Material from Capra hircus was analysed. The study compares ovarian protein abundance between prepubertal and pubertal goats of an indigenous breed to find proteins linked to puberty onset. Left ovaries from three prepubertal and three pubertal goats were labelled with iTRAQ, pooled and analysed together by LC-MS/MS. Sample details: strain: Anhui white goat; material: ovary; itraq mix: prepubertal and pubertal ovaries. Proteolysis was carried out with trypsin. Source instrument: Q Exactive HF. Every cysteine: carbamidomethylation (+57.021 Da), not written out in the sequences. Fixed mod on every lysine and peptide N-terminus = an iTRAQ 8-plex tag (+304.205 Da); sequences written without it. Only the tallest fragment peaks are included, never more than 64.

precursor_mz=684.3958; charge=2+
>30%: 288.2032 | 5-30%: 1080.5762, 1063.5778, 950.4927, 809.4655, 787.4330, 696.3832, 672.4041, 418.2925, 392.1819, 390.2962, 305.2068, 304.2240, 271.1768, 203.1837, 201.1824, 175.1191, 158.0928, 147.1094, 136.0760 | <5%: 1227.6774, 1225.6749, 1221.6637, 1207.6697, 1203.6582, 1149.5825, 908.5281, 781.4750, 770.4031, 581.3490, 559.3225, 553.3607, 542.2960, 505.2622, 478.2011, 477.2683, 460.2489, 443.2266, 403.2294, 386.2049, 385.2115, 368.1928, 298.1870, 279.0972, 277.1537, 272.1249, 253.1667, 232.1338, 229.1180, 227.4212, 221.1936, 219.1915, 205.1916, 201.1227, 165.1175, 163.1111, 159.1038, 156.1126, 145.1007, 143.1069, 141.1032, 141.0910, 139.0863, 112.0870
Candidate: LYDLVGDLR
ID confidence: very strong
Modified residues: only the fixed ones
Theoretical neutral mass: 1366.7763 Da
Share of listed intensity explained: 70%
Bonds covered: 8 of 8
Neutral mass: 1366.777 Da
Peak assignments: 112.0870 [imm. R-NH3]; 136.0760 [imm. Y]; 158.0928 [y1-NH3]; 175.1191 [y1]; 201.1227 [int(DL-CO)]; 229.1180 [int(DL)]; 271.1768 [y2-NH3]; 272.1249 [int(VGD)]; 279.0972 [int(YD)]; 288.2032 [y2]; 385.2115 [y7-H2O 2+]; 386.2049 [y3-NH3]; 390.2962 [a1]; 392.1819 [int(YDL)]; 403.2294 [y3]; 418.2925 [b1]; 443.2266 [y4-NH3]; 460.2489 [y4]; 542.2960 [y5-NH3]; 553.3607 [a2]; 559.3225 [y5]; 581.3490 [b2]; 672.4041 [y6]; 696.3832 [b3]; 770.4031 [y7-NH3]; 781.4750 [a4]; 787.4330 [y7]; 809.4655 [b4]; 908.5281 [b5]; 950.4927 [y8]; 1080.5762 [b7]